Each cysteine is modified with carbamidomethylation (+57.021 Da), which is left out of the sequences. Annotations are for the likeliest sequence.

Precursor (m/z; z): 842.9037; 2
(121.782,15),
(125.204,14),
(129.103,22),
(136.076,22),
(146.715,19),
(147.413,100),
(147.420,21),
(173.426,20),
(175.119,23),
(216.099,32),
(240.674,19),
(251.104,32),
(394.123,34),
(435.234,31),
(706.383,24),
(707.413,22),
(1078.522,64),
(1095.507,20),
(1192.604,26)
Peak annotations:
175.119 y1 +R
435.234 y3 +LM[Oxidation]
706.383 b6
136.076 imm(Y)
Possible identities:
#1 KFTSELYEHDLM[Oxidation]R | high, 90%
Mods: oxidation on M12; Calculated monoisotopic mass: 1683.7927 Da; Mass error: +0.1 ppm; Intensity explained: 18%; Bonds covered: 3 of 12; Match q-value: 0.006; Neutral mass: 1683.793 Da; Order taken from the database: K1-L6, Y7-D10, L11-M12

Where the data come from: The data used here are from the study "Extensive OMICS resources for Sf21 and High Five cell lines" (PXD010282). Species listed for the study: Spodoptera frugiperda and Trichoplusia ni. Recorded for this sample: strain: High Five; material: cells; extract: tryptic peptides, high pH reversed-phase prefractionated; method: MaxQuant Andromeda peak list, HCD FTMS. Proteolysis: trypsin. Note that fragments of known charge are reported as if singly charged.